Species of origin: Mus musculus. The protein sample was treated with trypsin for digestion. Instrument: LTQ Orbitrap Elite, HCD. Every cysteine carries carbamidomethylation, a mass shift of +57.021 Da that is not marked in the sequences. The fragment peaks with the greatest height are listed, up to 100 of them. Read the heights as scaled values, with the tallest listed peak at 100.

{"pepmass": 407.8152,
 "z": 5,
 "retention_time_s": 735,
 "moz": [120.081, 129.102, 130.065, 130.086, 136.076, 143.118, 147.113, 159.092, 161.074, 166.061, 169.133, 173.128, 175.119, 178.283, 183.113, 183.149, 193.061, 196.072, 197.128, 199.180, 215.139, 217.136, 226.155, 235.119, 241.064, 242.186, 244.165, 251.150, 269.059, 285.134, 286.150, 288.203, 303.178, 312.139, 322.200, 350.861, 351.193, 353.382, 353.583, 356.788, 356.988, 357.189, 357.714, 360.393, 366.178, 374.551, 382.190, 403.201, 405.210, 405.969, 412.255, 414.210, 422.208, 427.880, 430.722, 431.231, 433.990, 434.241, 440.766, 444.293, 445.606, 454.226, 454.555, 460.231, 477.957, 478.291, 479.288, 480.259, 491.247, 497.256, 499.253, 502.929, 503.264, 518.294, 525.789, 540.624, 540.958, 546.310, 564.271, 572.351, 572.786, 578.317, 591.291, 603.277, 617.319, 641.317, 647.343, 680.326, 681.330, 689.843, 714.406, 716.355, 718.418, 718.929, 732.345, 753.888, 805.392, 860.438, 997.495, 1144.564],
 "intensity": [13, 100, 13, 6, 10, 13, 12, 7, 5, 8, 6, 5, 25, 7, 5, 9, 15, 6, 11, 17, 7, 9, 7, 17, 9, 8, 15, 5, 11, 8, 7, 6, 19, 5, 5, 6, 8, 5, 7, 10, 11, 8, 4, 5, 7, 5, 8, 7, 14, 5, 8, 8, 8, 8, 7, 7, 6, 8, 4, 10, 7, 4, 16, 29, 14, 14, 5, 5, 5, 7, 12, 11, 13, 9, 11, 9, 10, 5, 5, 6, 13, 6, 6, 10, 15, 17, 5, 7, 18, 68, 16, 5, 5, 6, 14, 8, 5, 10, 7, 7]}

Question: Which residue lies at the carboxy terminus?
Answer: Arginine (R).

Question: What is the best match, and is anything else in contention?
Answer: NGMILKPHFHKDWQQR
Probability correct: 99%
Alternatives: none in contention

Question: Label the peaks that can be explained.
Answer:
- imm F, 120.081
- imm W, 159.092
- y1, 175.119
- y2-NH3, 286.150
- y2, 303.178
- y8^3, 382.190
- y3-NH3, 414.210
- y6-NH3^2, 422.208
- y9^3, 427.880
- y6^2, 430.722
- y10^3, 460.231
- y7^2, 499.253
- y11^3, 502.929
- y11^3 isotope, 503.264
- y12^3, 540.624
- y12^3 isotope, 540.958
- y8-NH3^2, 564.271
- y8^2, 572.786
- y13^3, 578.317
- y4, 617.319
- y9^2, 641.317
- int. PHFHK, 647.343
- y10-NH3^2, 681.330
- y10^2, 689.843
- y5, 732.345
- y11^2, 753.888
- y6, 860.438
- y7, 997.495
- y8, 1144.564

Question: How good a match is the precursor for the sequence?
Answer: Calculation gives m/z 407.8147, hence an error of +1.3 ppm.

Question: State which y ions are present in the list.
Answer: y1, y2, y4, y5, y6, y7, y8, y9, y10, y11, y12 and y13.

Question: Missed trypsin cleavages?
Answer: Number missed: 1, directly after K11.